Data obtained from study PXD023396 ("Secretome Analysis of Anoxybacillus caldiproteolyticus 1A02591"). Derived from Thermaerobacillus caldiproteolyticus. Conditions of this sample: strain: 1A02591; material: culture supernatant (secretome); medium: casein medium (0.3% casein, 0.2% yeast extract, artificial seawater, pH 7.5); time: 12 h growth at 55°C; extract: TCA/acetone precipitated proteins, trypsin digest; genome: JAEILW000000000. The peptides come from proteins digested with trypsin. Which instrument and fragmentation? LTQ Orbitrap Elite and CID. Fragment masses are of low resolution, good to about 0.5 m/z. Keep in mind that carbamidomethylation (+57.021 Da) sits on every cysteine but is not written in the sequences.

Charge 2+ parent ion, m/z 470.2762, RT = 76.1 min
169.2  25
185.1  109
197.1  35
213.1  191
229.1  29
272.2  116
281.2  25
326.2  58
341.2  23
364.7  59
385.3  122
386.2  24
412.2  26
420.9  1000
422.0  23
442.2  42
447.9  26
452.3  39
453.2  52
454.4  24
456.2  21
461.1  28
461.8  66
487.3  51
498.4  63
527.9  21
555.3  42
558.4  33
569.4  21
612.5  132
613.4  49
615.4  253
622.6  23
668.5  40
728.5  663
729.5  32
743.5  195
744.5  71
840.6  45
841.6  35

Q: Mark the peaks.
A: y(2) +PR (272.2); y(3) +L (385.3); y(4) +L (498.4); y(5) +N (612.5); y(6) +M (743.5); y(7) +P (840.6); y(7)^2+ (420.9); b(2) +VP (197.1); b(4) +MN (442.2); b(5) +L (555.3); b(6) +L (668.5); a(2) (169.2); y(3) isotope (386.2); y(5) isotope (613.4); y(6) isotope (744.5)

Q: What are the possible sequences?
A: VPMNLLPR
Probability: 0.99
Also possible: none in contention

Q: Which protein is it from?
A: Phosphoserine aminotransferase (serC, A0A7V9Z663), residues 83 to 90.